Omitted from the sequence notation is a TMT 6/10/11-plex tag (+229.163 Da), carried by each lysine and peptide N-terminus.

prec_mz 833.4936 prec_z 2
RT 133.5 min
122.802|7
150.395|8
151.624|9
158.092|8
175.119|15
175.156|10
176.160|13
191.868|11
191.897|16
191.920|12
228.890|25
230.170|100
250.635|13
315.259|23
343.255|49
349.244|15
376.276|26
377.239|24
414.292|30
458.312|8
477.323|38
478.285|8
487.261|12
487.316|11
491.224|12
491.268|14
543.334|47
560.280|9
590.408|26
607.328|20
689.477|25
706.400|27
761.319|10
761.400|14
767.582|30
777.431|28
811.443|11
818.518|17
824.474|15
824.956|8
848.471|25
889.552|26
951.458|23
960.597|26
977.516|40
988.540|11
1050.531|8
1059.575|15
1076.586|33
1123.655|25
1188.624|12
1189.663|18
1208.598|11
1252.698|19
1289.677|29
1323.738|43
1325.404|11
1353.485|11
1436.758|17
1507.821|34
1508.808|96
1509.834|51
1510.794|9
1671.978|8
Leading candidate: IAEYAAEVITK
Match probability: 0.99
Mods: only the fixed ones
Elemental formula: C71[13C]8H130N14[15N]2O22
Mass error: -1.7 ppm
Explained intensity: 49%
Observed mass: 1664.973 Da
Fragment assignments: whole tag 230.17, a1 315.26, b1 343.26, y1 376.28, b2 414.29, y2 477.32, b3 543.33, y3 590.41, y4 689.48, b4 706.40, b5 777.43, y5 818.52, b6 848.47, y6 889.55, y7 960.60, b7 977.52, b8 1076.59, y8 1123.66, b9 1189.66, y9 1252.70, y10 1323.74

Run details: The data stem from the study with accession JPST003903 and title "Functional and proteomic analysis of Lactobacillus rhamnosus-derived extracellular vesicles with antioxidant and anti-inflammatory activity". Species sampled: Lacticaseibacillus rhamnosus. Digest: trypsin. The peptide ions were fragmented by HCD.